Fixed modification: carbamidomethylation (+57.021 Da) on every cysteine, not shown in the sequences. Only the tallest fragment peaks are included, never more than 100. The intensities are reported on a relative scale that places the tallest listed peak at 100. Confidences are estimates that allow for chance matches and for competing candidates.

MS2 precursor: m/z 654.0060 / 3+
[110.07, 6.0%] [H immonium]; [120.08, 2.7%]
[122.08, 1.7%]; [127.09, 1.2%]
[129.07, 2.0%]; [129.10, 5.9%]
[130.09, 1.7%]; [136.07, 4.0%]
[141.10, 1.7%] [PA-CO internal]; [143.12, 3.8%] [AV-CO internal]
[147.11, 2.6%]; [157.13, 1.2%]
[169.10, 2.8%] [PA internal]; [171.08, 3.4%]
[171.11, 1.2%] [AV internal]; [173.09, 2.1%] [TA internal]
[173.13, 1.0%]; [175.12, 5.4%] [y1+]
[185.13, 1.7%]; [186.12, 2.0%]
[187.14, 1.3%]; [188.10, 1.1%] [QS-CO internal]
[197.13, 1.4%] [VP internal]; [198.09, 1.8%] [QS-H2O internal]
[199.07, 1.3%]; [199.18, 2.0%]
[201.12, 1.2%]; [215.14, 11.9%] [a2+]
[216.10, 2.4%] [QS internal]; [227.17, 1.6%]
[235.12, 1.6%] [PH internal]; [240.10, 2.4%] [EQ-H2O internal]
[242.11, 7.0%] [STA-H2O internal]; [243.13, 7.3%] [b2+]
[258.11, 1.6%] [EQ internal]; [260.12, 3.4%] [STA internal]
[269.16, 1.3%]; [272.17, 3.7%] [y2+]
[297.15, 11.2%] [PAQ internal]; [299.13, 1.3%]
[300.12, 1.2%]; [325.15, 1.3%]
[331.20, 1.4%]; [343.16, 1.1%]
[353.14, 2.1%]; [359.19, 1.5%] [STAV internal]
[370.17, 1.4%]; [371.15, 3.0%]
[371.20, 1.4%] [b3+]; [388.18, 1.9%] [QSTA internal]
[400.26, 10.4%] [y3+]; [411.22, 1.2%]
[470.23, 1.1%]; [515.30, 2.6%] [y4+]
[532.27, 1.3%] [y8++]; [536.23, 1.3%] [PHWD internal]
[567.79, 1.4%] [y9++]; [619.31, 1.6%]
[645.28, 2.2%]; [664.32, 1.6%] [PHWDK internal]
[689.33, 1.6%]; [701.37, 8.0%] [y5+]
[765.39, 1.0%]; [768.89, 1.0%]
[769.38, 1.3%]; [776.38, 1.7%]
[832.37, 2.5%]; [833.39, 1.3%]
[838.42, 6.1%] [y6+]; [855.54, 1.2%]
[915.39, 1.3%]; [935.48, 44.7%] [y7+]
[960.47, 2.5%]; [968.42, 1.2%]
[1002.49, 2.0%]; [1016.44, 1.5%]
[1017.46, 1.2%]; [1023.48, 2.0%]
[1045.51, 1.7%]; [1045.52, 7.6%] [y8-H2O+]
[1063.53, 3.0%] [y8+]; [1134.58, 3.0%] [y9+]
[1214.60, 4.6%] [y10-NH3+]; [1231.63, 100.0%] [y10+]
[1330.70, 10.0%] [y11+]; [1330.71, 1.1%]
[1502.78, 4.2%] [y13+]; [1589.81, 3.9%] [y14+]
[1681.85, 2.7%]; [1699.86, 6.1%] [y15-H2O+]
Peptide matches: {"LEQSTAVPAQPHWDKPR": "99%"}
Bonds covered: 14 of 16
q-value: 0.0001
Species: Mus musculus
Measured neutral mass: 1958.996 Da
Residues whose order the peaks leave open: L1-E2, T5-A6

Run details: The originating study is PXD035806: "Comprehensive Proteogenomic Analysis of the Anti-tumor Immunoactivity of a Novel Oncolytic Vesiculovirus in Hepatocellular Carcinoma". The sample under study is from Mus musculus. The sample: extract: FFPE tissue, SDS lysis, FASP trypsin digestion. The sample was digested using trypsin. Acquired on Orbitrap Exploris 480.